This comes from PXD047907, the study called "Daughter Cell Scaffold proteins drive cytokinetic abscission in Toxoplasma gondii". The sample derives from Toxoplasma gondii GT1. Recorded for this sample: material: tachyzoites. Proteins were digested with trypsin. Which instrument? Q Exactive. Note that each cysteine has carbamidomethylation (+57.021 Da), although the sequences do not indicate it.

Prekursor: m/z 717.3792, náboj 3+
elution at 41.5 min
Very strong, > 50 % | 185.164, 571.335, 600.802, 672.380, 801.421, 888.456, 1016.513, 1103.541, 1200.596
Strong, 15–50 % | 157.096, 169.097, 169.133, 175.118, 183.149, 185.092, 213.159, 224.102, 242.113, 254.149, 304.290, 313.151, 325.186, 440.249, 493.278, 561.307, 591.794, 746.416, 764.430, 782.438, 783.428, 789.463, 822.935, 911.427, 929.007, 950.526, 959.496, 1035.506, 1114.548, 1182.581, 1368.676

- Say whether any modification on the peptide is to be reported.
  None.

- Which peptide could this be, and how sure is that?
  VLGSTPVGAPAPSGASETPLWR - high, 99%

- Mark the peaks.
  int VG 157.096; int AP 169.097; y1 175.118; int PS 185.092; a2 185.164; b2 213.159; int PSG-H2O 224.102; int PSG 242.113; int PVG 254.149; int APSG 313.151; int PVGA 325.186; b5-H2O 440.249; int PVGAPA 493.278; y4 571.335; y11-H2O²⁺ 591.794; y11²⁺ 600.802; y5 672.380; b9-H2O 764.430; b9 782.438; y6 801.421; y7 888.456; b11 950.526; y8 959.496; y9 1016.513; y10 1103.541; y11-H2O 1182.581; y11 1200.596; y13 1368.676

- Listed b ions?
  b2, b9 and b11.

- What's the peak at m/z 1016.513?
  Assignment for m/z 1016.513: y9, i.e. the last 9 residues (GASETPLWR), charge 1+.

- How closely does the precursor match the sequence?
  Compared with the calculated m/z (717.3795), the error amounts to -0.5 ppm.